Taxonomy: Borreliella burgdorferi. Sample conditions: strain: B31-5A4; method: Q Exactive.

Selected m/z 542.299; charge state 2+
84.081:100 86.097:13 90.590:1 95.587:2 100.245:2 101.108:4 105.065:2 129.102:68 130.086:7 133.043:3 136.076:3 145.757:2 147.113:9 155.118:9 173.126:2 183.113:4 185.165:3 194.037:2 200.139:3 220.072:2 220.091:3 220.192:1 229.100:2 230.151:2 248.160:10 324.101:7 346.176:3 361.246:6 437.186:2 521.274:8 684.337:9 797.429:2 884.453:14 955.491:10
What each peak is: y1 at 147.113; y2 at 248.160; y3 at 361.246; y4 at 521.274; y5 at 684.337; y6 at 797.429; y7 at 884.453; y8 at 955.491; b2 at 200.139; y1-H2O at 129.102; y1-NH3 at 130.086; y2-H2O at 230.151; b2-NH3 at 183.113; a1 at 101.108; IYC[Carbamidomethyl] internal at 437.186; Imm-K-NH3 at 84.081; Imm-L/I at 86.097; Imm-C(cam) at 133.043; Imm-Y at 136.076
Sequences that fit: {"KASIYC[Carbamidomethyl]LTK": "99%"}
Modifications: carbamidomethylation on C6 | Chemical formula: C48H82N12O14S | Monoisotopic mass: 1082.5794 Da | Cleavages seen: 8 of 8 | Precursor neutral mass: 1082.583 Da | Order not shown by the fragments: none